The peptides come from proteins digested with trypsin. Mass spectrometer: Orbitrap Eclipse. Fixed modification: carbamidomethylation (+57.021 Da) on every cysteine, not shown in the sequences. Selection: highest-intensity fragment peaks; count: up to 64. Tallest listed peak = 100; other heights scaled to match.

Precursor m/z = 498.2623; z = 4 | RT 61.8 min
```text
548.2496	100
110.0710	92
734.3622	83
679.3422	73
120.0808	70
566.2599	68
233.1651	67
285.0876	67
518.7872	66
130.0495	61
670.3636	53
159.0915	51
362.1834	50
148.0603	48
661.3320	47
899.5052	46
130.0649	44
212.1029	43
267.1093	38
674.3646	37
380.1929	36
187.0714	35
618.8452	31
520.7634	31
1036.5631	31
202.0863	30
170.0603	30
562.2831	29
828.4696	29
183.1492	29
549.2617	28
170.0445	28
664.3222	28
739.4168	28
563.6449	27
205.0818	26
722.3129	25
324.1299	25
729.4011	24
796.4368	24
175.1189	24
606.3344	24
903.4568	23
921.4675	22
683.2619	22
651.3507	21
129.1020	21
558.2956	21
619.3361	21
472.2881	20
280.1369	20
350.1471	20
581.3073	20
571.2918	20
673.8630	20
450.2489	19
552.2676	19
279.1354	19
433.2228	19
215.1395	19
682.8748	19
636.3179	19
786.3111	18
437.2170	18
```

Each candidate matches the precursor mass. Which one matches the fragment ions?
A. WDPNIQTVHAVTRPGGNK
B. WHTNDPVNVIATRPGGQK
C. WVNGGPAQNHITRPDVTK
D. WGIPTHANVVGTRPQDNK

WDPNIQTVHAVTRPGGNK (A).

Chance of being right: 99%
Fragment annotation: immonium H (110.0710), y1-H2O (129.1020), immonium W (159.0915), internal PGG (212.1029), y10++ (518.7872), b15+++ (558.2956), y16+++ (563.6449), y12++ (618.8452), y13-H2O++ (673.8630), y13-NH3++ (674.3646), y13++ (682.8748), y7 (729.4011), y14++ (739.4168), y15++ (796.4368), y8 (828.4696), y9 (899.5052), y10 (1036.5631)